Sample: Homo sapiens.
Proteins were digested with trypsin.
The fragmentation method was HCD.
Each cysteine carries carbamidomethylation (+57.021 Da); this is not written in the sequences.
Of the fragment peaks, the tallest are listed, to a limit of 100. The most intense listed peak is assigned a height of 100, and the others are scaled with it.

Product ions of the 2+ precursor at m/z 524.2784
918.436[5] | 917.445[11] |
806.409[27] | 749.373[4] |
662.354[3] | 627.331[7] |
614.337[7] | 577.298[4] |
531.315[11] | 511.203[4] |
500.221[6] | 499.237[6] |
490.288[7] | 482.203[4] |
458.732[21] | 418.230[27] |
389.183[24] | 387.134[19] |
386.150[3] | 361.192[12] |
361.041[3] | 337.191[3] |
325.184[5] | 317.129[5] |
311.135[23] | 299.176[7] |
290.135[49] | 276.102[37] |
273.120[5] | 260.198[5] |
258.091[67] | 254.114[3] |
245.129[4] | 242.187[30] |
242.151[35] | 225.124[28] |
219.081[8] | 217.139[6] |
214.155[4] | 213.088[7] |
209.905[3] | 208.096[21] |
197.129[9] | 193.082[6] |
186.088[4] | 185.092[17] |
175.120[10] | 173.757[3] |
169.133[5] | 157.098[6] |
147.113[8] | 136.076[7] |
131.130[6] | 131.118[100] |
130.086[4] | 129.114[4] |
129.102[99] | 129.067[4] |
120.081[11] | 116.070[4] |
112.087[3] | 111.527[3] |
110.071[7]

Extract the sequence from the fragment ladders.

The precursor, m/z 524.2784 with charge state 2+, has neutral mass 1046.542 Da.

y series (read from the C-terminus; start 19.018, water plus a proton):
y2 193.082: +174.064 = a mass that would fit S + S
y3 290.135: +97.053 = P
y4 418.230: +128.095 = K
y5 531.315: +113.085 = L/I
y6 662.354: +131.039 = M
y8 806.409: +144.055 = a gap that fits G + S (order open)
Gap between the last y ion and the whole peptide (MH+): 241.14 = a gap that fits L/I + Q (order open)

These singly charged ions give only part of the sequence: {241.14}{144.055}MLKP{174.064}. L is written for L/I.

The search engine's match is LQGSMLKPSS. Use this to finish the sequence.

241.14 Da is LQ, whose residues add up to 241.143.
144.055 Da is GS, whose residues add up to 144.053.
174.064 Da is SS, whose residues add up to 174.064.
The whole peptide comes to 1046.543 Da, against 1046.542 measured.

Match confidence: secure, 99%
Fragment annotation:
* 193.082 = y2
* 214.155 = a2
* 225.124 = b2-NH3
* 242.151 = b2
* 258.091 = internal GSM-H2O
* 273.120 = internal QGS
* 276.102 = internal GSM
* 290.135 = y3
* 389.183 = internal GSML
* 418.230 = y4
* 458.732 = y9-H2O(2+)
* 499.237 = b5-H2O
* 500.221 = b5-NH3
* 531.315 = y5
* 662.354 = y6
* 806.409 = y8
* 917.445 = y9-NH3